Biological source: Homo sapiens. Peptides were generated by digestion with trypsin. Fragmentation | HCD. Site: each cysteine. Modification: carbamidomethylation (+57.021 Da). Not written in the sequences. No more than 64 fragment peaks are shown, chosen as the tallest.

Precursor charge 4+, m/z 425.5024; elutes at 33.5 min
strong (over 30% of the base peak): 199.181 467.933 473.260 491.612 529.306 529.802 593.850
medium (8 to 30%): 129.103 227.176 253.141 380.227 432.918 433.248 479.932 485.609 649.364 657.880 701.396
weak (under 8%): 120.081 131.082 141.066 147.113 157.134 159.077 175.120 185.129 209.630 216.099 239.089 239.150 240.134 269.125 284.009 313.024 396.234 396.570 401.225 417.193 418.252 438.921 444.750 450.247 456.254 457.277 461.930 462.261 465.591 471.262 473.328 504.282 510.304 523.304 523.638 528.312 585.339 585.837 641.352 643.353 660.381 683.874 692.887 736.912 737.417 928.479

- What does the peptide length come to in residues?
  Residues: 15.

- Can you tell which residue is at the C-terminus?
  Arginine (R)

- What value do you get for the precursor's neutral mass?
  1697.980 Da; that is (m/z − 1.00728) times 4.

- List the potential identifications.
  LLASQKLGEVLERSR - very high, 99%

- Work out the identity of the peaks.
  131.082 int. AS-28, 141.066 int. AS-18, 157.134 int. LA-28, 159.077 int. AS, 175.120 y1, 185.129 int. LA, 199.181 a2, 209.630 y3^2, 216.099 int. SQ, 227.176 b2, 380.227 y6^2, 396.234 y10^3, 396.570 y10^3 isotope, 401.225 y3-17, 418.252 y3, 438.921 y11^3, 444.750 y7^2, 457.277 int. SQKL, 462.261 b9-17^2, 467.933 y12^3, 473.260 y8^2, 491.612 y13^3, 529.306 y14^3, 529.802 y9^2, 585.339 y10-17^2, 585.837 y10-17^2 isotope, 593.850 y10^2, 643.353 y5-17, 649.364 y11-17^2, 657.880 y11^2, 660.381 y5, 692.887 y12-17^2, 701.396 y12^2, 736.912 y13^2, 737.417 y13^2 isotope, 928.479 y8-17

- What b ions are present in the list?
  b2.